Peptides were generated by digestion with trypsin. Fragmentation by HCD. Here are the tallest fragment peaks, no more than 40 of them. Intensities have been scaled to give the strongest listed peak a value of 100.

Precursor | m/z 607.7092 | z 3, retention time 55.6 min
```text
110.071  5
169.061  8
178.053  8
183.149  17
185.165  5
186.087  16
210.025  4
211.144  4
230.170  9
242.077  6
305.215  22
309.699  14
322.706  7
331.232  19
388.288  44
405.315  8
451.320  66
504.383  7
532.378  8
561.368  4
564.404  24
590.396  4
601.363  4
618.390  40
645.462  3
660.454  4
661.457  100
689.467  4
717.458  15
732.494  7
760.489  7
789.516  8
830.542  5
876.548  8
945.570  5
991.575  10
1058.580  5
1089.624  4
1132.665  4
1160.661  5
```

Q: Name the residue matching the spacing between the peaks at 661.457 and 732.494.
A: The distance between the peaks is 71.037, which fits the residue mass of alanine (A), 71.037.

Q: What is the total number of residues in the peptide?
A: The peptide has 12 residues.

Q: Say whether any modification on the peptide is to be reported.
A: Reportable modification: yes; a TMTpro tag on K3 and a TMTpro tag on K12.

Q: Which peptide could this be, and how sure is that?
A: GQK(tmtpro)VLDSGAPIK(tmtpro) (secure)

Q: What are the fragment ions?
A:
y1 +K(tmtpro): 451.32
y2 +I: 564.40
y3 +P: 661.46
y3(2+): 331.23
y4 +A: 732.49
y5 +G: 789.52
y6 +S: 876.55
y7 +D: 991.58
b2 +GQ: 186.09
b3 +K(tmtpro): 618.39
b3(2+): 309.70
b4 +V: 717.46
b5 +L: 830.54
b6 +D: 945.57
b8 +SG: 1089.62
b9 +A: 1160.66
b2-NH3: 169.06
b3-NH3: 601.36
a3: 590.40
a4: 689.47
a9: 1132.67
internal-PI-CO: 183.15
internal-PI: 211.14
internal-K(tmtpro)V-CO: 504.38
internal-K(tmtpro)V: 532.38
internal-QK(tmtpro): 561.37
internal-K(tmtpro)VL: 645.46
internal-K(tmtpro)VLD: 760.49
whole tag: 305.22

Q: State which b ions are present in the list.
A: b2, b3, b4, b5, b6, b8 and b9.

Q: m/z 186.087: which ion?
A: What appears at m/z 186.087 is b2, namely the first 2 residues (GQ), charge 1+.

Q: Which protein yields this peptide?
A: ATP synthase F(1) complex catalytic subunit beta, mitochondrial (Atp5f1b, P56480, Mus musculus), residues 122 to 133.